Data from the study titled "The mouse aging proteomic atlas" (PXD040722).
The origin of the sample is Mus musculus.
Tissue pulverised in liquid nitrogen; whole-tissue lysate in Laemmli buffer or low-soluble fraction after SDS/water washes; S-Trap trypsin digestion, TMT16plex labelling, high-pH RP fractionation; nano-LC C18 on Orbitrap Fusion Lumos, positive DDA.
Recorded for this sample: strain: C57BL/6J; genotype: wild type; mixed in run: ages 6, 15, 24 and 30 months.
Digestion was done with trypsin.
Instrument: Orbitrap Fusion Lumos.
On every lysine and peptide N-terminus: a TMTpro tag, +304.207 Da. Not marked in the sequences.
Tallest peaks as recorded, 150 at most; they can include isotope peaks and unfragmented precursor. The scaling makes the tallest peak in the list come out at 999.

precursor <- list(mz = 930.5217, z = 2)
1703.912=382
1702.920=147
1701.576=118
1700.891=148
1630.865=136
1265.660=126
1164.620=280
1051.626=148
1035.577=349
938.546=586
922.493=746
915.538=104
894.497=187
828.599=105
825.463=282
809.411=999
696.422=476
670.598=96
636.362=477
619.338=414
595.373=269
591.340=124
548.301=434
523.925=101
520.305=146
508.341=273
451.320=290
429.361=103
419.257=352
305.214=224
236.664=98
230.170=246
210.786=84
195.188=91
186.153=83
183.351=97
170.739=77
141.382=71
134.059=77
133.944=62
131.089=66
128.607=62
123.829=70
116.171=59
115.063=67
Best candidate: NEAW(kyn)ILETSGK [very likely]
Modifications: oxidation to kynurenine on W4; Calculated mass: 1859.0286 Da; Bond coverage: 10 of 10; Source protein: Secernin-3 (Scrn3, Q3TMH2); Protein positions: 161-171; Organism: Mus musculus; Measured neutral mass: 1859.029 Da; Order taken from the database: none
Explained peaks: 305.21 = intact tag; 419.26 = b1; 451.32 = y1; 508.34 = y2; 520.31 = a2; 548.30 = b2; 591.34 = a3; 595.37 = y3; 619.34 = b3; 696.42 = y4; 809.41 = b4; 825.46 = y5; 894.50 = a5; 922.49 = b5; 938.55 = y6; 1035.58 = b6; 1051.63 = y7; 1164.62 = b7; 1265.66 = b8